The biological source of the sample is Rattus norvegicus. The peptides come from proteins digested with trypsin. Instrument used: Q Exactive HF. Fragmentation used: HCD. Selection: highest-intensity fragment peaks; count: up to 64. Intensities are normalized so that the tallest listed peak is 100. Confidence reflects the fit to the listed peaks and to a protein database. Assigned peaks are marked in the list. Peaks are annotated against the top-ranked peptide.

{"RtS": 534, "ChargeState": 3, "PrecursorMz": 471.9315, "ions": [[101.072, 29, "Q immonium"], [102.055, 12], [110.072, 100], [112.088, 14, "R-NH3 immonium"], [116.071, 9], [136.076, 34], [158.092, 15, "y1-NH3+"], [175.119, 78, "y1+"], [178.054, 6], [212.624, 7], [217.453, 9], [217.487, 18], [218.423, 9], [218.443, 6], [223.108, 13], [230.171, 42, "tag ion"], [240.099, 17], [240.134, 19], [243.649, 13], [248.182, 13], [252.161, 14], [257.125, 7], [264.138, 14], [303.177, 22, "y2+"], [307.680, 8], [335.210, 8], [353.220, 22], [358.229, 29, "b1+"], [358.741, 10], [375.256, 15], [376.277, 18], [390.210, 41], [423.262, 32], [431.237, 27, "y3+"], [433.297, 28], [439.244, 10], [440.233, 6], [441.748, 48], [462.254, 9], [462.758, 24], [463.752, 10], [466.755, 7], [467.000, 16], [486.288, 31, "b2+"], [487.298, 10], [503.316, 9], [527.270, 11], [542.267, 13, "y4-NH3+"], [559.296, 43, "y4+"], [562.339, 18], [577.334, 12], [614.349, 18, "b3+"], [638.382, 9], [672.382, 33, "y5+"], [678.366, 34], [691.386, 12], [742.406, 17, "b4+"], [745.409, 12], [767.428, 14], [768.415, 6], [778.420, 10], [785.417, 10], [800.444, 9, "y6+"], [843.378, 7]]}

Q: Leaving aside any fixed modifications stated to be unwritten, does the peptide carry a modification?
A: Yes - a TMT 6/10/11-plex tag on the N-terminus.

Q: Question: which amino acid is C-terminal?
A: Residue: arginine (R).

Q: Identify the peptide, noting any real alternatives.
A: (tmt)-QQQQLQQQR
Est. probability: 0.99

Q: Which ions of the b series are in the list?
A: b1, b2, b3 and b4.

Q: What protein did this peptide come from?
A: ATP-dependent RNA helicase DHX29 (Dhx29, D3ZHW0), residues 499 to 507.